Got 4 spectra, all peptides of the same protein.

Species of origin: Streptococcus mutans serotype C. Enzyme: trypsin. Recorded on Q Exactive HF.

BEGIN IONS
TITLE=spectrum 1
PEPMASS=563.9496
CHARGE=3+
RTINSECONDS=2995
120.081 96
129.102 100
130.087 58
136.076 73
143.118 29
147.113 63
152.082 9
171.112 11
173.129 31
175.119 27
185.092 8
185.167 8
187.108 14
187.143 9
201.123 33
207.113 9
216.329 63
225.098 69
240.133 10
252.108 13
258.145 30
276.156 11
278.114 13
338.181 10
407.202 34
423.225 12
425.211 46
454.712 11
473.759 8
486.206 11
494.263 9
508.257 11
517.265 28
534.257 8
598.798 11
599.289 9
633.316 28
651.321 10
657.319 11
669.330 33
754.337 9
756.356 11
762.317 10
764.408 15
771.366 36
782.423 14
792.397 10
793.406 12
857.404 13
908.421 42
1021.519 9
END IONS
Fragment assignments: 120.081 -> imm F | 129.102 -> y1-H2O | 130.087 -> y1-NH3 | 136.076 -> imm Y | 147.113 -> y1 | 173.129 -> internal SI-CO | 185.092 -> internal SP | 201.123 -> internal SI | 225.098 -> b2 | 252.108 -> internal HN | 258.145 -> y2-H2O | 276.156 -> y2 | 278.114 -> internal NY | 338.181 -> b3 | 407.202 -> b4-H2O | 423.225 -> y3 | 425.211 -> b4 | 454.712 -> y7++ | 486.206 -> internal HNYA | 494.263 -> y4 | 508.257 -> b9-H2O++ | 517.265 -> b9++ | 598.798 -> b10++ | 633.316 -> y10++ | 651.321 -> b6-H2O | 657.319 -> y5 | 669.330 -> b6 | 754.337 -> y6-NH3 | 764.408 -> b7-H2O | 771.366 -> y6 | 782.423 -> b7 | 908.421 -> y7 | 1021.519 -> y8
Matches:
#1 HSISPFIHNYAFEK [0.99]

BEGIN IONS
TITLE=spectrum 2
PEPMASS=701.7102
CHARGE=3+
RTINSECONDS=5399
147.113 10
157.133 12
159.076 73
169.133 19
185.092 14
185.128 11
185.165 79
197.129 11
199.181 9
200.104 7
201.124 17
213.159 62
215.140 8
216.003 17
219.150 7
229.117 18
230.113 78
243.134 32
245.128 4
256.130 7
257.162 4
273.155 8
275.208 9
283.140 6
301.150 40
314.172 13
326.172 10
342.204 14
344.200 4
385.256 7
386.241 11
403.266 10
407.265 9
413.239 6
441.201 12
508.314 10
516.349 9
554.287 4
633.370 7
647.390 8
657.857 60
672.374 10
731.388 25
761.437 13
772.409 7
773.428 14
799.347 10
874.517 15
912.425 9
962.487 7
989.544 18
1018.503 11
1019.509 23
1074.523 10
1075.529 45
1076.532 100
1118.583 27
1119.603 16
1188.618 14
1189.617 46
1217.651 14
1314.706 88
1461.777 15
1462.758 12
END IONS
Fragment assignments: 147.113 -> y1 | 157.133 -> internal AI-CO | 159.076 -> b2 | 169.133 -> internal PV-CO | 185.128 -> internal AI | 197.129 -> internal PV | 200.104 -> internal GAA | 201.124 -> internal EV-CO | 215.140 -> internal IE-CO | 229.117 -> internal EV | 230.113 -> b3 | 243.134 -> internal IE | 245.128 -> internal FP | 257.162 -> internal QK | 273.155 -> a4 | 275.208 -> y2 | 283.140 -> b4-H2O | 301.150 -> b4 | 314.172 -> internal AIE | 326.172 -> internal PVE | 342.204 -> internal IEV | 385.256 -> y3-H2O | 386.241 -> y3-NH3 | 403.266 -> y3 | 413.239 -> internal AIEV | 441.201 -> internal PVED | 516.349 -> y4 | 647.390 -> y5 | 657.857 -> y11++ | 731.388 -> y12++ | 761.437 -> y6 | 772.409 -> y13-NH3++ | 874.517 -> y7 | 989.544 -> y8 | 1118.583 -> y9 | 1217.651 -> y10 | 1314.706 -> y11 | 1461.777 -> y12
Matches:
#1 TGAAIEVFPVEDLNMIQKK [0.99]

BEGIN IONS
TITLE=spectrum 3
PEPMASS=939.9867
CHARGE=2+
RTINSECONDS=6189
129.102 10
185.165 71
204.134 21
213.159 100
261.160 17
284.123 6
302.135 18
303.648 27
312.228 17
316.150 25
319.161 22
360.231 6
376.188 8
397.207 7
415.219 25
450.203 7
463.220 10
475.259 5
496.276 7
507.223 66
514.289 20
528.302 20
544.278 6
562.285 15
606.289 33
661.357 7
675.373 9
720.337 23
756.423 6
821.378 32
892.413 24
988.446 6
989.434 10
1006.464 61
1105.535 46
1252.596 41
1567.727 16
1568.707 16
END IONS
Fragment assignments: 129.102 -> y1-H2O | 185.165 -> a2 | 204.134 -> y2 | 213.159 -> b2 | 261.160 -> internal LF | 302.135 -> y3-NH3 | 312.228 -> b3 | 316.150 -> internal SDL | 319.161 -> y3 | 376.188 -> internal DLF | 415.219 -> internal LVSD | 450.203 -> y4 | 463.220 -> internal SDLF | 496.276 -> b5-H2O | 507.223 -> y5 | 514.289 -> b5 | 606.289 -> y6 | 720.337 -> y7 | 756.423 -> b7-H2O | 821.378 -> y8 | 892.413 -> y9 | 988.446 -> y10-H2O | 989.434 -> y10-NH3 | 1006.464 -> y10 | 1105.535 -> y11 | 1252.596 -> y12 | 1567.727 -> y15
Matches:
#1 VLVSDLFVNATNVGMDGK [0.99]

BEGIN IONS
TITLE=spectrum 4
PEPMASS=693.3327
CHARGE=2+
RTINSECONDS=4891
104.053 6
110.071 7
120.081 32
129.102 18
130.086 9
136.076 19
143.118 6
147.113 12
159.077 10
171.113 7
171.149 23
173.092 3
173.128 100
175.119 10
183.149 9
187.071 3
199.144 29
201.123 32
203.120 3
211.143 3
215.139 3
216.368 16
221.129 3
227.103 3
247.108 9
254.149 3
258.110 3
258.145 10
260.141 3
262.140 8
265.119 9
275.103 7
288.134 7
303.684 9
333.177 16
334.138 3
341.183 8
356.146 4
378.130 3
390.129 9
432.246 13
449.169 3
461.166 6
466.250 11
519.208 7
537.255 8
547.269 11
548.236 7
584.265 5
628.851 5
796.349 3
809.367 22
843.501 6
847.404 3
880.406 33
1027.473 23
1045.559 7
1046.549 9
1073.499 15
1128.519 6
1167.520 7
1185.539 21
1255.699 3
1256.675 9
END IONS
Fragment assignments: 120.081 -> imm F | 129.102 -> y1-H2O | 130.086 -> y1-NH3 | 143.118 -> internal LG-CO | 147.113 -> y1 | 159.077 -> internal GT | 171.113 -> internal LG | 173.128 -> a2 | 187.071 -> internal AD | 201.123 -> b2 | 258.145 -> b3 | 262.140 -> y2 | 333.177 -> y3 | 334.138 -> internal FAD | 341.183 -> b4-H2O | 378.130 -> internal DFD | 432.246 -> y4 | 449.169 -> internal ADFD | 547.269 -> y5 | 584.265 -> y11-H2O++ | 809.367 -> y7 | 880.406 -> y8 | 1027.473 -> y9 | 1128.519 -> y10 | 1167.520 -> y11-H2O | 1185.539 -> y11
Matches:
#1 SLGTFADFDVADK [0.99]

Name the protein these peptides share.
Shikimate dehydrogenase (NADP(+)) (aroE, Q8DUW3).

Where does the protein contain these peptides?
HSISPFIHNYAFEK (19-32), SLGTFADFDVADK (114-126), TGAAIEVFPVEDLNMIQKK (175-193), VLVSDLFVNATNVGMDGK (194-211).

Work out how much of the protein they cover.
A total of 64 of 289 residues (22%).